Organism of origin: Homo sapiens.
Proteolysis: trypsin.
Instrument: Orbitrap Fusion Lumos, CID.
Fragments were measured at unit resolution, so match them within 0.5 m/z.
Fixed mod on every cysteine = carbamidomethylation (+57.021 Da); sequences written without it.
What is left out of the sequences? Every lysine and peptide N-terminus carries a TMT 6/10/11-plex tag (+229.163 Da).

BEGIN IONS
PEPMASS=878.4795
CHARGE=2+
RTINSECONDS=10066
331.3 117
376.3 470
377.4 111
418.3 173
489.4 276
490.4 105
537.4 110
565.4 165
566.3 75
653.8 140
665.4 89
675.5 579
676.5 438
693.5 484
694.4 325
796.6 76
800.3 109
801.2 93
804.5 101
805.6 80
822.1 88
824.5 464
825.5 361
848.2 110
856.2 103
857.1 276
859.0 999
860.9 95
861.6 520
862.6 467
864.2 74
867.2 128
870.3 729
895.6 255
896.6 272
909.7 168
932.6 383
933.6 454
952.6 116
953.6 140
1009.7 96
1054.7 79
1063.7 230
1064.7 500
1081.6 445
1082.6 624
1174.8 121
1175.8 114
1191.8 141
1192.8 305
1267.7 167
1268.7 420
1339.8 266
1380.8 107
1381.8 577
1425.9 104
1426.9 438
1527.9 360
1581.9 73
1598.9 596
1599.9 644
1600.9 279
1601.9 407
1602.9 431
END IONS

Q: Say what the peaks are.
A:
- y1, 376.3
- y2, 489.4
- y3, 675.5
- y4, 804.5
- y5, 861.6
- y6, 932.6
- y7, 1063.7
- y8, 1191.8
- y10, 1425.9
- b1, 331.3
- b2, 418.3
- b3, 565.4
- b4, 693.5
- b5, 824.5
- b6, 895.6
- b7, 952.6
- b8, 1081.6
- b9, 1267.7
- b10, 1380.8
- y8-17, 1174.8
- a3, 537.4
- a4, 665.4
- a5, 796.6
- y1 13C, 377.4
- y2 13C, 490.4
- b3 13C, 566.3

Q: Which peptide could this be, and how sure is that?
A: TSFQMAGEWLK
ID confidence: 99%